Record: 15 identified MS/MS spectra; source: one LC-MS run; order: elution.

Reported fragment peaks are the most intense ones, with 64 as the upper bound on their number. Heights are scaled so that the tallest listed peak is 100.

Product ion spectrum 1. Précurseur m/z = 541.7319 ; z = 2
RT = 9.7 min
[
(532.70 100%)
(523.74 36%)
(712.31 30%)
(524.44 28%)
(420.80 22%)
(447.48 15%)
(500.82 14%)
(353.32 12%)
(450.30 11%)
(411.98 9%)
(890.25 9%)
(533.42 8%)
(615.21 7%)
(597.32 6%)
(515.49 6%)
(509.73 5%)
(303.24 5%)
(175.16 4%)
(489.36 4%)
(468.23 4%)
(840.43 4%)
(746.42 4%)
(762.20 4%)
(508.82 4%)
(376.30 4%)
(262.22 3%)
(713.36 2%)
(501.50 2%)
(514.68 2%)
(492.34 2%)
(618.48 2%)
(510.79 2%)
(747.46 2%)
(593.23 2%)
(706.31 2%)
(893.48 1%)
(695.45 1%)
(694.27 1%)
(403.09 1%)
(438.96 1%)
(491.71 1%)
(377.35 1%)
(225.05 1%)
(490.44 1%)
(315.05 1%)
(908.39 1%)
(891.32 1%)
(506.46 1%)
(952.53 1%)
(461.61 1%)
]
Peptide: ELQDM[Oxidation]M[Oxidation]QR (prob. 99%)
Elemental formula: C41H71N13O17S2; Protein match: Membrane protein (BatF92_02180, A0A0P0F000)
Fragment assignments: 175.16 = y1 | 303.24 = y2 | 450.30 = y3 | 597.32 = y4 | 712.31 = y5 | 840.43 = y6 | 420.80 = y6(2+) | 908.39 = b7 | 411.98 = y6-H2O(2+) | 353.32 = b3-H2O | 468.23 = b4-H2O | 615.21 = b5-H2O | 762.20 = b6-H2O | 890.25 = b7-H2O | 532.70 = p-H2O(2+) | 713.36 = y5 isotope

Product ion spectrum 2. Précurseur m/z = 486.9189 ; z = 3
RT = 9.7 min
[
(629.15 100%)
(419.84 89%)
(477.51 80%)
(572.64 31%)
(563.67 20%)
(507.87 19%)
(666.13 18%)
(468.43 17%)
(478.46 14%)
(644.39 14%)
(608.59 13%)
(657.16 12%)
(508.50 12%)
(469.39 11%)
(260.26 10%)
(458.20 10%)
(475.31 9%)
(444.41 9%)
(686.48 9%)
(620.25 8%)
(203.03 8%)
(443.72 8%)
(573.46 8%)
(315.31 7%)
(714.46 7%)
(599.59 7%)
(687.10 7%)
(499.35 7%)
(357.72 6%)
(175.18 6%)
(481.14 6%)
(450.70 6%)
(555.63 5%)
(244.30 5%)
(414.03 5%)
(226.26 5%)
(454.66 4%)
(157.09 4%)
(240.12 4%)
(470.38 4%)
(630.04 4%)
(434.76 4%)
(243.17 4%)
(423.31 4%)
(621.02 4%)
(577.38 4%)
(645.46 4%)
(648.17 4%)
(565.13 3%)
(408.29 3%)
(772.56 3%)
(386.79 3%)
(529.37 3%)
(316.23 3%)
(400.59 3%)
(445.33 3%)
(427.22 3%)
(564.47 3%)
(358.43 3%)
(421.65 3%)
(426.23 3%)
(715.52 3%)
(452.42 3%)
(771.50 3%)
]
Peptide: SDLENKKAEEAPK (prob. 99%)
Elemental formula: C61H103N17O24; Protein match: AraC family transcriptional regulator (BatF92_31980, A0A0P0F2J8)
Fragment assignments: 244.30 = y2 | 315.31 = y3 | 444.41 = y4 | 644.39 = y6 | 772.56 = y7 | 507.87 = y9(2+) | 572.64 = y10(2+) | 629.15 = y11(2+) | 419.84 = y11(3+) | 686.48 = y12(2+) | 458.20 = y12(3+) | 203.03 = b2 | 608.59 = b11(2+) | 657.16 = b12(2+) | 175.18 = a2 | 645.46 = y6 isotope

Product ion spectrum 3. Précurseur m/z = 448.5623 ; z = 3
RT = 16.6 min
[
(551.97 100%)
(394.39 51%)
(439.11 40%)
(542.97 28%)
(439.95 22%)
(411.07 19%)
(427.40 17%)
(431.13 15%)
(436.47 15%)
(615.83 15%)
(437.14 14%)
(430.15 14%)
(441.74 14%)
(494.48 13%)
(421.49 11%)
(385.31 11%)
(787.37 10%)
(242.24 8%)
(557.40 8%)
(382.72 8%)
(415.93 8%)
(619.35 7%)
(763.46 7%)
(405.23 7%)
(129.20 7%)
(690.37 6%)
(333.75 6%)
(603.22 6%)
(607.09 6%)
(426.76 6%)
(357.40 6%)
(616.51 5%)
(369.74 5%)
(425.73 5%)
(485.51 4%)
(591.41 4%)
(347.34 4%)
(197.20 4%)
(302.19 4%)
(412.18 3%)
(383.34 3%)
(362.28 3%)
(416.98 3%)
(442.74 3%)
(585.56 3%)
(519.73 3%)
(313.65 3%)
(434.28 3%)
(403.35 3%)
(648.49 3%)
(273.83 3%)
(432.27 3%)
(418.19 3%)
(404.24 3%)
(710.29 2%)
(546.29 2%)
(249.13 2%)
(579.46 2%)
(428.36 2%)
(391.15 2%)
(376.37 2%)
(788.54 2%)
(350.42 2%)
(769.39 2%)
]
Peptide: IKDSLPSGSM[Oxidation]HR (prob. 99%)
Elemental formula: C55H94N18O19S; Protein match: DNA-binding protein (BatF92_21130, A0A0P0F5E1)
Fragment assignments: 546.29 = y4 | 603.22 = y5 | 690.37 = y6 | 787.37 = y7 | 394.39 = y7(2+) | 494.48 = y9(2+) | 551.97 = y10(2+) | 615.83 = y11(2+) | 411.07 = y11(3+) | 242.24 = b2 | 357.40 = b3 | 557.40 = b5 | 441.74 = y8-H2O(2+) | 542.97 = y10-H2O(2+) | 427.40 = b4-NH3 | 428.36 = b4-NH3 isotope | 788.54 = y7 isotope

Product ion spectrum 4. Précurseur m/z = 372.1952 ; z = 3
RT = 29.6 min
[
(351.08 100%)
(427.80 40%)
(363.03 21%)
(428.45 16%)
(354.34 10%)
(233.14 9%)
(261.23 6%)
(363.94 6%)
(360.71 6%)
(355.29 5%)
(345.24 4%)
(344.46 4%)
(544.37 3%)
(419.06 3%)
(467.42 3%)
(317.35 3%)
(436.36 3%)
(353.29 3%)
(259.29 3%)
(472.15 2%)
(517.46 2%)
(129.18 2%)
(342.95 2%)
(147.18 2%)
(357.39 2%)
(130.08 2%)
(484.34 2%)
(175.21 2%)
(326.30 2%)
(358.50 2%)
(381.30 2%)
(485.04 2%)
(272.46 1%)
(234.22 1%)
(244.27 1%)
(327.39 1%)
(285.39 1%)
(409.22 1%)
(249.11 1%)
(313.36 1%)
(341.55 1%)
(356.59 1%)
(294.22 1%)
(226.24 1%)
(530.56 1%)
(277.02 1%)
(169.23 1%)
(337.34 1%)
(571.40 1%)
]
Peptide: M[Oxidation]LPNVYHPK (prob. 99%)
Elemental formula: C51H79N13O13S
Fragment assignments: 147.18 = y1 | 544.37 = y4 | 427.80 = y7(2+) | 261.23 = b2 | 472.15 = b4 | 436.36 = b7(2+) | 129.18 = y1-H2O | 233.14 = a2

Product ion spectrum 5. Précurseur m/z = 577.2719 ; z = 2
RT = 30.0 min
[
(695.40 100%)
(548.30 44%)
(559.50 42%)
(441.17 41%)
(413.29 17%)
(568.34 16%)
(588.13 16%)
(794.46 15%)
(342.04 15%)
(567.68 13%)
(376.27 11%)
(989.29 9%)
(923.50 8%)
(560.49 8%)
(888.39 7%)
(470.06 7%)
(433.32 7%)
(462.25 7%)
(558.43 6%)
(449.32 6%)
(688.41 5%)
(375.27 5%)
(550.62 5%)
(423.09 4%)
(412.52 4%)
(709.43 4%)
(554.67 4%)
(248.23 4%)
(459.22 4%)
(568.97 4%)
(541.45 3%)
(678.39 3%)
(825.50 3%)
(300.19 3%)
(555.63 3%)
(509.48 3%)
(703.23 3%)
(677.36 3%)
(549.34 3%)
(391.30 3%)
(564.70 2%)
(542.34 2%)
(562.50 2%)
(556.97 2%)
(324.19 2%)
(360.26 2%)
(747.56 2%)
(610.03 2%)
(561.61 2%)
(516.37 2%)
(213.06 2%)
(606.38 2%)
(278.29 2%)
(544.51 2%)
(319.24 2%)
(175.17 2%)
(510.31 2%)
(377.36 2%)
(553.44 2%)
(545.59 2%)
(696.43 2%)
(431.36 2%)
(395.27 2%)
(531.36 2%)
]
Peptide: ETEVFDNATK (prob. 99%)
Elemental formula: C49H76N12O20; Protein match: Uncharacterized protein (ERS852511_05116, A0A174VBJ1)
Fragment assignments: 248.23 = y2 | 319.24 = y3 | 433.32 = y4 | 548.30 = y5 | 695.40 = y6 | 794.46 = y7 | 923.50 = y8 | 462.25 = y8(2+) | 360.26 = b3 | 459.22 = b4 | 606.38 = b5 | 677.36 = y6-H2O | 678.39 = y6-NH3 | 213.06 = b2-H2O | 342.04 = b3-H2O | 441.17 = b4-H2O | 888.39 = b8-H2O | 568.34 = p-H2O(2+) | 549.34 = y5 isotope | 696.43 = y6 isotope

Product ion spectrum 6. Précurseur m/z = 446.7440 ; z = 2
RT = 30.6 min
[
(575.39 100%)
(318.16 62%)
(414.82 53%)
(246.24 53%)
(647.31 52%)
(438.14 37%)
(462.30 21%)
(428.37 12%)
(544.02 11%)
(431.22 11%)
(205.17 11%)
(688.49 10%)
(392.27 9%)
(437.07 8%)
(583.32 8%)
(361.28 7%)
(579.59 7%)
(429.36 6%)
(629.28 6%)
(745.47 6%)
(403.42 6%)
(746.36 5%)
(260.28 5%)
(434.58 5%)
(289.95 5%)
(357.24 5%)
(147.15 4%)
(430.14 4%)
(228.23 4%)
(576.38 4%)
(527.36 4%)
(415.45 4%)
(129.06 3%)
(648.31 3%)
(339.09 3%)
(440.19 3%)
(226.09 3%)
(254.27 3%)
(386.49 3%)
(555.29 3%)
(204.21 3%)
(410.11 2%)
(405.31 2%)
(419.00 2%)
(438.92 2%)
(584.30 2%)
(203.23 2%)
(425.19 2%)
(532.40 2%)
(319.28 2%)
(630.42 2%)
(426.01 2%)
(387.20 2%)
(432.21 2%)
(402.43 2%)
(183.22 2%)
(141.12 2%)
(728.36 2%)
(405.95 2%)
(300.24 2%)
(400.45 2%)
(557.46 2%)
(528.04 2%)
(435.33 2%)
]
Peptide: M[Oxidation]GIITDVK (prob. 99%)
Elemental formula: C38H69N9O13S; Protein match: Biopolymer transport protein (BatF92_33540, A0A0P0FK63)
Fragment assignments: 147.15 = y1 | 246.24 = y2 | 361.28 = y3 | 462.30 = y4 | 575.39 = y5 | 688.49 = y6 | 745.47 = y7 | 205.17 = b2 | 318.16 = b3 | 431.22 = b4 | 532.40 = b5 | 647.31 = b6 | 228.23 = y2-H2O | 629.28 = b6-H2O | 438.14 = p-H2O(2+) | 432.21 = b4 isotope | 576.38 = y5 isotope | 630.42 = b6-H2O isotope | 648.31 = b6 isotope

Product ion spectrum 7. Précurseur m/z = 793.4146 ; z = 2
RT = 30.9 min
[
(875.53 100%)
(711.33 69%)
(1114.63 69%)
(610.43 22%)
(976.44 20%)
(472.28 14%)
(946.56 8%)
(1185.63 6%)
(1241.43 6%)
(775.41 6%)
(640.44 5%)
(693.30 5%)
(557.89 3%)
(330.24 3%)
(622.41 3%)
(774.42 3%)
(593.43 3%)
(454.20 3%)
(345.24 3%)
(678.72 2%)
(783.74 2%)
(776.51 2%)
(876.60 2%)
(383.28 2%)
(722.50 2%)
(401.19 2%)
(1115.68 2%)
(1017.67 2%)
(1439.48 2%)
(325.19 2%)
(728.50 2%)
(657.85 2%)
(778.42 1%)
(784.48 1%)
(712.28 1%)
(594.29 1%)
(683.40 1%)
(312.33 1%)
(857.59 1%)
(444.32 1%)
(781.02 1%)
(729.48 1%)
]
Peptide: AAEEAPAAPPAPPAPTK (prob. 99%)
Elemental formula: C71H112N18O23; Protein match: Large-conductance mechanosensitive channel (mscL, Q89ZV7)
Fragment assignments: 345.24 = y3 | 610.43 = y6 | 875.53 = y9 | 946.56 = y10 | 1114.63 = y12 | 557.89 = y12(2+) | 1185.63 = y13 | 401.19 = b4 | 472.28 = b5 | 640.44 = b7 | 711.33 = b8 | 976.44 = b11 | 454.20 = b5-H2O | 622.41 = b7-H2O | 693.30 = b8-H2O | 712.28 = b8 isotope | 876.60 = y9 isotope | 1115.68 = y12 isotope

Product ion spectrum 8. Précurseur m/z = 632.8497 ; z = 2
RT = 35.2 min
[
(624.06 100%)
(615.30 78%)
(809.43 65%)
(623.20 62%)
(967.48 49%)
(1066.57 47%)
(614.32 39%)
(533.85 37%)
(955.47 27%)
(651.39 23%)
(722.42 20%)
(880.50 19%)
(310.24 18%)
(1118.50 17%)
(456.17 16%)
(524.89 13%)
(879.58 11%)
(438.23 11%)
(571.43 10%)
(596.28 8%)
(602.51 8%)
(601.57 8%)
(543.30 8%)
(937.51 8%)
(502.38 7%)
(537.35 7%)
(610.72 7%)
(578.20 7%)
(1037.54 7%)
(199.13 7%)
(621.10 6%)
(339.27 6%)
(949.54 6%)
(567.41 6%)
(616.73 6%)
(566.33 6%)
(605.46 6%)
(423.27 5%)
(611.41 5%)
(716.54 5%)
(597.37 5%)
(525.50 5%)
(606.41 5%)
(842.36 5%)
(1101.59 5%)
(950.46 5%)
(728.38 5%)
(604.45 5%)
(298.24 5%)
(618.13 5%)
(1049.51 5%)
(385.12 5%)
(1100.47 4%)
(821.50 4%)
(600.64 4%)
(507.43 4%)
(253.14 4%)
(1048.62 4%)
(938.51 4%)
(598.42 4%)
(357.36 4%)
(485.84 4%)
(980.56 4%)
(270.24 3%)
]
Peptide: VVVSASANNIYK (prob. 99%)
Elemental formula: C56H93N15O18
Fragment assignments: 310.24 = y2 | 423.27 = y3 | 537.35 = y4 | 651.39 = y5 | 722.42 = y6 | 809.43 = y7 | 880.50 = y8 | 967.48 = y9 | 1066.57 = y10 | 533.85 = y10(2+) | 199.13 = b2 | 298.24 = b3 | 385.12 = b4 | 456.17 = b5 | 543.30 = b6 | 614.32 = b7 | 728.38 = b8 | 842.36 = b9 | 955.47 = b10 | 1118.50 = b11 | 949.54 = y9-H2O | 1048.62 = y10-H2O | 1049.51 = y10-NH3 | 524.89 = y10-H2O(2+) | 438.23 = b5-H2O | 596.28 = b7-H2O | 937.51 = b10-H2O | 1101.59 = b11-NH3 | 270.24 = a3 | 624.06 = p-H2O(2+)

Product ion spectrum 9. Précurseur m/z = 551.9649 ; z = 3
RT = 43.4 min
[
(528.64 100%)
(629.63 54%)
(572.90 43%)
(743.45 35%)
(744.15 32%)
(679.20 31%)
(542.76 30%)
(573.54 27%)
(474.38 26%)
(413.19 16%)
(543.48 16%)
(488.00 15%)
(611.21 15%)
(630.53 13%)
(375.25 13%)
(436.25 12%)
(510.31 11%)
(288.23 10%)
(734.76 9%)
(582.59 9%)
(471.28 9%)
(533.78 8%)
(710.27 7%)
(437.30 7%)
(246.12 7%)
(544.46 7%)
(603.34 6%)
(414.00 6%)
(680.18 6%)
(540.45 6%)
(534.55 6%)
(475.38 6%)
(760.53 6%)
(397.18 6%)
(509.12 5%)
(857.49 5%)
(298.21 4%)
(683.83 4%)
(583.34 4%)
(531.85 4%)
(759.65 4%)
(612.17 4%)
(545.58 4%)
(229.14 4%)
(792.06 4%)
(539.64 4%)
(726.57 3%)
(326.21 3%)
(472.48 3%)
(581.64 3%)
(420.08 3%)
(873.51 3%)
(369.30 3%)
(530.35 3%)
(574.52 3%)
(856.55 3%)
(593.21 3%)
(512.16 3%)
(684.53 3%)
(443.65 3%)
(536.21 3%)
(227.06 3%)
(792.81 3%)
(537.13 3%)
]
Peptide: APEVLGINEKGEEIR (prob. 99%)
Elemental formula: C71H120N20O25; Protein match: thioredoxin-dependent peroxiredoxin (bcp, A0A0N7IAH4)
Fragment assignments: 288.23 = y2 | 603.34 = y5 | 488.00 = y8(2+) | 572.90 = y10(2+) | 629.63 = y11(2+) | 679.20 = y12(2+) | 743.45 = y13(2+) | 792.06 = y14(2+) | 528.64 = y14(3+) | 298.21 = b3 | 397.18 = b4 | 510.31 = b5

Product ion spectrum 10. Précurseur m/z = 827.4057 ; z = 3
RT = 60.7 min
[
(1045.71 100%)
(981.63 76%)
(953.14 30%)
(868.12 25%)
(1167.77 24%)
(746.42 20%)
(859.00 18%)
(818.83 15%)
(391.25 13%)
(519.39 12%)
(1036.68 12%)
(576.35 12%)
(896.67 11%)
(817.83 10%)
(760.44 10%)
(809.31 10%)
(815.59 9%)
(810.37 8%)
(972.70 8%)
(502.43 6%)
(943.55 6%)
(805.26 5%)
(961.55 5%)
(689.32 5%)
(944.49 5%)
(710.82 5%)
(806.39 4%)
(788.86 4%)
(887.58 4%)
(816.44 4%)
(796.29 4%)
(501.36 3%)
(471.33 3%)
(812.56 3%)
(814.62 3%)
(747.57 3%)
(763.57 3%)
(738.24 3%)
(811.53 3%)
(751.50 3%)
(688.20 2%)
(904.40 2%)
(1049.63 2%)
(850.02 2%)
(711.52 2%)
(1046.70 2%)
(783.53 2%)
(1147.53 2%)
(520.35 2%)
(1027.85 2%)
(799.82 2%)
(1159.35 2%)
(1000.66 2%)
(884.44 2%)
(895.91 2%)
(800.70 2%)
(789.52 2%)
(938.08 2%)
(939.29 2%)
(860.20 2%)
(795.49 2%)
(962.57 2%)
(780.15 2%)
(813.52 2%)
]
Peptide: LNREEEDYELEVGSAGIGQPFK (prob. 99%)
Elemental formula: C108H166N28O39; Protein match: Ribosome maturation factor RimP (rimP, Q8A2A3)
Fragment assignments: 391.25 = y3 | 519.39 = y4 | 576.35 = y5 | 746.42 = y7 | 961.55 = y10 | 710.82 = b11(2+) | 760.44 = b12(2+) | 868.12 = b15(2+) | 896.67 = b16(2+) | 953.14 = b17(2+) | 981.63 = b18(2+) | 1045.71 = b19(2+) | 1167.77 = b21(2+) | 501.36 = y4-H2O | 943.55 = y10-H2O | 859.00 = b15-H2O(2+) | 972.70 = b18-H2O(2+) | 1036.68 = b19-H2O(2+) | 520.35 = y4 isotope | 747.57 = y7 isotope | 962.57 = y10 isotope

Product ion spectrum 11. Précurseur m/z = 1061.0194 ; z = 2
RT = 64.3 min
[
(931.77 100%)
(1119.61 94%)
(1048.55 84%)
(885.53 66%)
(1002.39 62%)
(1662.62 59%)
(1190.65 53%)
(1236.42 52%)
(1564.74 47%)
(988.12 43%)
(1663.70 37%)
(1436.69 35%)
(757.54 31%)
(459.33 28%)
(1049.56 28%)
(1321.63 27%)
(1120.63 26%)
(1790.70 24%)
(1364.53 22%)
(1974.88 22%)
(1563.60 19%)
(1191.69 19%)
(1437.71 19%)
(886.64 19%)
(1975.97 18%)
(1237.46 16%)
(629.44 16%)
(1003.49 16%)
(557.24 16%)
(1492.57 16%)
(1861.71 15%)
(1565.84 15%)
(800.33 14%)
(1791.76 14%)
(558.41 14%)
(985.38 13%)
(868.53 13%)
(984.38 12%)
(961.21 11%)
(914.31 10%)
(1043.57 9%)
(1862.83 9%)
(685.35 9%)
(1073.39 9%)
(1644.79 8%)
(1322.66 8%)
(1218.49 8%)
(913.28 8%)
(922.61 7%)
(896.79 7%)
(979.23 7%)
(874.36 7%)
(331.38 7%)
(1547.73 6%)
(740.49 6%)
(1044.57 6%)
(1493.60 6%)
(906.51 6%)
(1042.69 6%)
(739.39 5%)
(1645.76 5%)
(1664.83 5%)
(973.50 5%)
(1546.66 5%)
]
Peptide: AEEQVQDMAAYQQAVQALK (prob. 99%)
Elemental formula: C90H145N25O32S; Protein match: DUF4251 domain-containing protein (BatF92_14120, A0A0P0FC02)
Fragment assignments: 331.38 = y3 | 459.33 = y4 | 629.44 = y6 | 757.54 = y7 | 885.53 = y8 | 1048.55 = y9 | 1119.61 = y10 | 1190.65 = y11 | 1321.63 = y12 | 1436.69 = y13 | 1564.74 = y14 | 961.21 = y17(2+) | 557.24 = b5 | 685.35 = b6 | 800.33 = b7 | 1002.39 = b9 | 1073.39 = b10 | 1236.42 = b11 | 1364.53 = b12 | 1492.57 = b13 | 1563.60 = b14 | 1662.62 = b15 | 1790.70 = b16 | 1861.71 = b17 | 1974.88 = b18 | 739.39 = y7-H2O | 740.49 = y7-NH3 | 868.53 = y8-NH3 | 1547.73 = y14-NH3 | 913.28 = b8-H2O | 914.31 = b8-NH3 | 984.38 = b9-H2O | 985.38 = b9-NH3 | 1218.49 = b11-H2O | 1644.79 = b15-H2O | 886.64 = y8 isotope | 1003.49 = b9 isotope | 1049.56 = y9 isotope | 1120.63 = y10 isotope | 1191.69 = y11 isotope | 1237.46 = b11 isotope | 1322.66 = y12 isotope | 1437.71 = y13 isotope | 1493.60 = b13 isotope | 1565.84 = y14 isotope | 1791.76 = b16 isotope | 1862.83 = b17 isotope | 1975.97 = b18 isotope

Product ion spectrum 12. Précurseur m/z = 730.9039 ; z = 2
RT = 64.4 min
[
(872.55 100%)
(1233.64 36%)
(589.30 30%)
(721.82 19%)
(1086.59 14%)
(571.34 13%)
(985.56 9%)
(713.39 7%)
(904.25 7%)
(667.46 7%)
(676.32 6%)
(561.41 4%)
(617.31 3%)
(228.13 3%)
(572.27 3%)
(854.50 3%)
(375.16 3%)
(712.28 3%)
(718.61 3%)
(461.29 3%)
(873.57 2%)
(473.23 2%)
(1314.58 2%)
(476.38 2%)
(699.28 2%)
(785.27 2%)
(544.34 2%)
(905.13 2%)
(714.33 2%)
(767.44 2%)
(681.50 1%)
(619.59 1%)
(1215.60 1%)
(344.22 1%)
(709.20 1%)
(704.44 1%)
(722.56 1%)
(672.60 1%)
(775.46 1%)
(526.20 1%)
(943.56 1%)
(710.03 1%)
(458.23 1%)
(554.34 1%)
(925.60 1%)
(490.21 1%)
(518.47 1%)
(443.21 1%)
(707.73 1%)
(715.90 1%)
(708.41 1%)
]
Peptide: VQFTLPVGTELEK (prob. 99%)
Elemental formula: C67H109N15O21; Protein match: Biopolymer transport protein (BatF92_33540, A0A0P0FK63)
Fragment assignments: 676.32 = y6 | 872.55 = y8 | 985.56 = y9 | 1086.59 = y10 | 1233.64 = y11 | 617.31 = y11(2+) | 228.13 = b2 | 375.16 = b3 | 589.30 = b5 | 1314.58 = b12 | 854.50 = y8-H2O | 571.34 = b5-H2O | 561.41 = a5 | 721.82 = p-H2O(2+) | 873.57 = y8 isotope

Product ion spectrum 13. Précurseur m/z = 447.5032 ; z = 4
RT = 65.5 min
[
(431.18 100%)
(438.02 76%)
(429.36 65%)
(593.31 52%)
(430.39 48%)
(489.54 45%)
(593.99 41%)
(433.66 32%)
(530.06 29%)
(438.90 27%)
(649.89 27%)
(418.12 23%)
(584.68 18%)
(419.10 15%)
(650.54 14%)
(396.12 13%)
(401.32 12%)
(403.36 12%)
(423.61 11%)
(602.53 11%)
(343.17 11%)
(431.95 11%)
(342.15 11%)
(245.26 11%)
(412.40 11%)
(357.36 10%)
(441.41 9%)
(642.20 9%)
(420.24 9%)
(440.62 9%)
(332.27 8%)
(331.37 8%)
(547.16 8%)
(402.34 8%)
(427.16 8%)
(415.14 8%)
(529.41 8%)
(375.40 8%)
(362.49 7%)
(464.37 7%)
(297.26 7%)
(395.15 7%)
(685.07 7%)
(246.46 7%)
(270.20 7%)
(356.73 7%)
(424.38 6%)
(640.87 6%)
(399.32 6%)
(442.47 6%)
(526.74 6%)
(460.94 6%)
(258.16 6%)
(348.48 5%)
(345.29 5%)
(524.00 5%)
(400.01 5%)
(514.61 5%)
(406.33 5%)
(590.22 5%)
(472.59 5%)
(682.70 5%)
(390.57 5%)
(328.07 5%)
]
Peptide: KEDKNSIIEQIAATVK (prob. 99%)
Elemental formula: C77H135N21O27
Fragment assignments: 489.54 = y5 | 245.26 = y5(2+) | 602.53 = y6 | 258.16 = b2 | 593.31 = b10(2+) | 649.89 = b11(2+) | 433.66 = b11(3+) | 401.32 = y4-NH3 | 345.29 = a3

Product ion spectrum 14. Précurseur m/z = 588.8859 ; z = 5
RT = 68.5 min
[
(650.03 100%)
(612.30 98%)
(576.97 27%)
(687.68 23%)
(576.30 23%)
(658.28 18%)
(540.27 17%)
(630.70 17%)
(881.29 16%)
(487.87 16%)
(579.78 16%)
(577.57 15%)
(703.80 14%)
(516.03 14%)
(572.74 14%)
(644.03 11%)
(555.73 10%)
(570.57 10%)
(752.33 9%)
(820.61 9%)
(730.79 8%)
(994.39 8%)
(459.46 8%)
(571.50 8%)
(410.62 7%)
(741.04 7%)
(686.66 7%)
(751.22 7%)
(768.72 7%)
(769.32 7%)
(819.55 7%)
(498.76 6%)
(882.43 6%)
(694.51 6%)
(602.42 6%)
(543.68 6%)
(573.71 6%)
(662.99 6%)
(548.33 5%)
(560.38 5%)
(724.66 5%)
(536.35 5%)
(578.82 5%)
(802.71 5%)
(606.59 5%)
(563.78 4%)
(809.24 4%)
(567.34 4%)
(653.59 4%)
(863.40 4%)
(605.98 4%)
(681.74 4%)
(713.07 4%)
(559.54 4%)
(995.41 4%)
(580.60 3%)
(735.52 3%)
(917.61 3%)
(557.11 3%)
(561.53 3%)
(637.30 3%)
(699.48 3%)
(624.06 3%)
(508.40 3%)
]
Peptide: M[Oxidation]M[Oxidation]QLTDELLSEHYAHLSSKPFFQR (prob. 99%)
Elemental formula: C130H198N34O40S2; Protein match: nucleoside-diphosphate kinase (ndk, A0A0P0F5Q1)
Fragment assignments: 540.27 = y13(3+) | 612.30 = y15(3+) | 650.03 = y16(3+) | 687.68 = y17(3+) | 637.30 = b5 | 752.33 = b6 | 881.29 = b7 | 994.39 = b8 | 882.43 = b7 isotope | 995.41 = b8 isotope

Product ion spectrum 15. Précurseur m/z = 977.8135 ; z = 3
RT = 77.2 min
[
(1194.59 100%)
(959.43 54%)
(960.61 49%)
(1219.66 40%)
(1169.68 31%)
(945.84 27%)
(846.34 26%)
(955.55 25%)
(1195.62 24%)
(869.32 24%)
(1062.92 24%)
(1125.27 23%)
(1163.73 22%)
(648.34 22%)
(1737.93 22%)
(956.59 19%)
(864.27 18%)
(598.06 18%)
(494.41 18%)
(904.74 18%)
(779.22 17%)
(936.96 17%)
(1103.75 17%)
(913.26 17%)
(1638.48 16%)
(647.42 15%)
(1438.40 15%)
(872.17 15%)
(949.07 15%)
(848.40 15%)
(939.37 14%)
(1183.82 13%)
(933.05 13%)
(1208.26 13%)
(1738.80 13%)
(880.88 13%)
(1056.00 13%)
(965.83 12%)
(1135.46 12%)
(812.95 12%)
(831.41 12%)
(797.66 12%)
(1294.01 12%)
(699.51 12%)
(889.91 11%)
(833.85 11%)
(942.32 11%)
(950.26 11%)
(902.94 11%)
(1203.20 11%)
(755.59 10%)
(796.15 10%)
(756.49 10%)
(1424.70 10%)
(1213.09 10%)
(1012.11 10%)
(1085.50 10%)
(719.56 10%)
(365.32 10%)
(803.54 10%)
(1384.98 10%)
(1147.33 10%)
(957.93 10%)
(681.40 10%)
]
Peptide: IISLADIAM[Oxidation]YTDDAEVPLYDVLEAM[Oxidation]K (prob. 90%)
Elemental formula: C130H207N27O45S2
Fragment assignments: 365.32 = y3 | 494.41 = y4 | 1194.59 = y10 | 598.06 = y10(2+) | 647.42 = y11(2+) | 913.26 = y16(2+) | 1103.75 = y19(2+) | 797.66 = b8 | 755.59 = b14(2+) | 1737.93 = b16 | 869.32 = b16(2+) | 1056.00 = b19(2+) | 1219.66 = b22(2+) | 1195.62 = y10 isotope | 1738.80 = b16 isotope

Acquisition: Biological source: Bacteroides thetaiotaomicron. Bacteroides thetaiotaomicron strain 3731 was grown on seaweed-derived carrageenan or galactose as the sole carbon source, in triplicate. Soluble, secreted and membrane proteomes were enriched and analysed by LC-MS/MS to find proteins used in seaweed polysaccharide degradation. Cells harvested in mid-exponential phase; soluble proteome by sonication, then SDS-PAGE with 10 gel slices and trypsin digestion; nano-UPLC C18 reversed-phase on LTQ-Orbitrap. Sample details: strain: 3731. Digestion: trypsin. Instrument: LTQ Orbitrap Classic (fragmentation by CID). Fragment m/z values are accurate only to about 0.5.